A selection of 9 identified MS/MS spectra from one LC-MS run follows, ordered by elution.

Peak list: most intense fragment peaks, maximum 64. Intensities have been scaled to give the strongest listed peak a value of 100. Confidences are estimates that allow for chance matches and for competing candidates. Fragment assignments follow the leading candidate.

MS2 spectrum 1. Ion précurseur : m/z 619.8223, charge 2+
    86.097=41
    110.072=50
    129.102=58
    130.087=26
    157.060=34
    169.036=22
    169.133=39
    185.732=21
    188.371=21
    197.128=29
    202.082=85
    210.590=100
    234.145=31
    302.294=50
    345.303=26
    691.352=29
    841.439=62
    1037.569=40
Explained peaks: y2 +SK = 234.145, y7 = 841.439, y9 +PV = 1037.569, b2 +SN = 202.082, y1-H2O = 129.102, y1-NH3 = 130.087, internal-PV-CO = 169.133, internal-PV = 197.128, imm L/I = 86.097, imm H = 110.072
Sequence: SNPVHEEVLSK (90%)
Modified residues: none | Calculated monoisotopic mass: 1237.6303 Da | Observed mass: 1237.630 Da | Residues the ladder does not order: S1-N2, P3-V4, H5-L9, S10-K11

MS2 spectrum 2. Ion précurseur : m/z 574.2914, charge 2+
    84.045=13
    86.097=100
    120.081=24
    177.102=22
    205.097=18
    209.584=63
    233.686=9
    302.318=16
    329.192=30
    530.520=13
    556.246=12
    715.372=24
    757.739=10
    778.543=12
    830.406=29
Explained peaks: y3 +PGR = 329.192, y7 = 715.372, y8 +D = 830.406, b2 +GF = 205.097, a2 = 177.102, imm E-H2O = 84.045, imm L/I = 86.097, imm F = 120.081
Sequence: GFIDSEGIPGR (90%)
Modified residues: none | Calculated monoisotopic mass: 1146.5669 Da | Observed mass: 1146.568 Da | Residues the ladder does not order: G1-F2, S5-I8, P9-R11

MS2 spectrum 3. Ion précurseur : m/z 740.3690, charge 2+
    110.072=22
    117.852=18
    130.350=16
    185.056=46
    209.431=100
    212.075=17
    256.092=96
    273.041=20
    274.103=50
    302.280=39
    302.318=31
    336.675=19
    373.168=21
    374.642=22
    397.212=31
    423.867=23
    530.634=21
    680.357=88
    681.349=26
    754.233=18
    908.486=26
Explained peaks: y3 +SYK = 397.212, y6 +PSV = 680.357, y8 +DI = 908.486, b3 +DSA = 274.103, b4 +V = 373.168, b2-H2O = 185.056, b3-H2O = 256.092
Sequence: DSAVQADIPSVSYK (90%)
Modified residues: none | Calculated monoisotopic mass: 1478.7253 Da | From protein: Iron-sulfur cluster biogenesis chaperone, mitochondrial (G6F51_012406, A0A9P6XWR1) | Position in protein: 110-123 | Protein's organism: Rhizopus oryzae | Observed mass: 1478.723 Da | Residues the ladder does not order: D1-A3, Q5-A6, D7-I8, P9-V11, S12-K14

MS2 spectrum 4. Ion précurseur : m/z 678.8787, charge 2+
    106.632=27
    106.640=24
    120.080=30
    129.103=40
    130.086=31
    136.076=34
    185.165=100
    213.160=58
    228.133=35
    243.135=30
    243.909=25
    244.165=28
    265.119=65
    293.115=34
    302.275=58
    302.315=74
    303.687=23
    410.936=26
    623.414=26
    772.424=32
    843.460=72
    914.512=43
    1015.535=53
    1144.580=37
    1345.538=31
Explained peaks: y8 = 772.424, y9 +A = 843.460, y10 +A = 914.512, y11 +T = 1015.535, y12 +E = 1144.580, b2 +VL = 213.160, a2 = 185.165, internal-VAG = 228.133
Sequence: VLETAADALVAGAR (90%)
Modified residues: none | Calculated monoisotopic mass: 1355.7409 Da | Observed mass: 1355.743 Da | Residues the ladder does not order: V1-L2, D7-R14

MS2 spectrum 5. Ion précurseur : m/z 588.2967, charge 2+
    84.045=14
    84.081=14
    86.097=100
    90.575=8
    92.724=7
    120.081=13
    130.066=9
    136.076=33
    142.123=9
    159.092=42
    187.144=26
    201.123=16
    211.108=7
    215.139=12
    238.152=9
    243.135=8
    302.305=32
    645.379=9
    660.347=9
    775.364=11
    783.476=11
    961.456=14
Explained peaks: y5 = 660.347, y6 +D = 775.364, y7 +W = 961.456, b2 +LT = 215.139, y2-NH3 = 201.123, a2 = 187.144, imm Q-NH3 = 84.045, imm K-NH3 = 84.081, imm L/I = 86.097, imm W = 159.092
Sequence: LTWDQWQAK (90%)
Modified residues: none | Calculated monoisotopic mass: 1174.5771 Da | From protein: Glutathione S-transferase (G6F51_011640, A0A9P6XYL7) | Position in protein: 44-52 | Protein's organism: Rhizopus oryzae | Observed mass: 1174.579 Da | Residues the ladder does not order: L1-T2, Q5-K9

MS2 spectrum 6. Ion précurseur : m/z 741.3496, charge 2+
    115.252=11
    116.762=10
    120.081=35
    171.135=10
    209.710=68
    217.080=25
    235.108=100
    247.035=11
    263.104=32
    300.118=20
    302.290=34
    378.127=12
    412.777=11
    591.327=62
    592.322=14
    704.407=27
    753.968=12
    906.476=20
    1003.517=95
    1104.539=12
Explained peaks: y5 = 591.327, y6 +I = 704.407, y8 +SD = 906.476, y9 +P = 1003.517, b2 +DF = 263.104, b3 +D = 378.127, a2 = 235.108, internal-DT = 217.080, internal-PSD = 300.118, imm F = 120.081
Sequence: DFDTPSDIPVYGR (99%)
Modified residues: none | Calculated monoisotopic mass: 1480.6834 Da | Observed mass: 1480.685 Da | Residues the ladder does not order: D1-F2, S6-D7, P9-R13

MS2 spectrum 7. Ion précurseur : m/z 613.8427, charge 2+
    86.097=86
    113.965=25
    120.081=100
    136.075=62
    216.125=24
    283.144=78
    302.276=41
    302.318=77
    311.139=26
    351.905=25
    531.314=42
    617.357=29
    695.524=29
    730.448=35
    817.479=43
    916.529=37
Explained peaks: y5 = 617.357, y6 +I = 730.448, y7 +S = 817.479, y8 +V = 916.529, b2 +YF = 311.139, a2 = 283.144, imm L/I = 86.097, imm F = 120.081, imm Y = 136.075
Sequence: YFVSILETVR (90%)
Modified residues: none | Calculated monoisotopic mass: 1225.6707 Da | Observed mass: 1225.671 Da | Residues the ladder does not order: Y1-F2, L6-R10

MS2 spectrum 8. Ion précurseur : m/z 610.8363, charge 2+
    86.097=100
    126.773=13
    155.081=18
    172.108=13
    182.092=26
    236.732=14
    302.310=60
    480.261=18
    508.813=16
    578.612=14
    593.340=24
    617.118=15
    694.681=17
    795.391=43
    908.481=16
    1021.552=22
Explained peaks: y4 = 480.261, y5 +I = 593.340, y7 +SD = 795.391, y8 +L = 908.481, y9 +L = 1021.552, b2-H2O = 182.092, a2 = 172.108, imm L/I = 86.097
Sequence: QALLSDIFTGR (99%)
Modified residues: none | Calculated monoisotopic mass: 1219.6561 Da | Observed mass: 1219.658 Da | Residues the ladder does not order: Q1-A2, S5-D6, F8-R11

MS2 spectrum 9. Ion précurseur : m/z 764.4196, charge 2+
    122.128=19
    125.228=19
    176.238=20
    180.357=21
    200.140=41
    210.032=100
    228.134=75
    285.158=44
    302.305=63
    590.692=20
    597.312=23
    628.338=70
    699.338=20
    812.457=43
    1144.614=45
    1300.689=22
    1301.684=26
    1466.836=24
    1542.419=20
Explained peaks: y5 = 628.338, y7 +AI = 812.457, y10 +ANF = 1144.614, y12 +GV = 1300.689, b2 +NL = 228.134, b3 +G = 285.158, b7-NH3 = 699.338, a2 = 200.140, y12 iso1 = 1301.684
Sequence: NLGVANFAIPNLER (90%)
Modified residues: none | Calculated monoisotopic mass: 1526.8205 Da | Observed mass: 1526.825 Da | Residues the ladder does not order: N1-L2, A5-F7, A8-I9, P10-R14

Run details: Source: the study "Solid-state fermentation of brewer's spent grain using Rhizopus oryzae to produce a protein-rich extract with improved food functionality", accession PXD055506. Species listed for the study: Hordeum vulgare and Rhizopus arrhizus. Brewer's spent grain, a brewing side stream, was fermented in solid state with the edible fungus Rhizopus oryzae to make a protein-rich extract for food use. Proteomics characterised the protein composition of raw and fermented spent grain and of protein extracts made from fermented and non-fermented grain, including different fermentation times. The sample: treatment: solid-state fermentation with Rhizopus oryzae; material: brewer's spent grain. The digesting enzyme was trypsin. The instrument in this experiment was Q Exactive HF; ions were fragmented by HCD.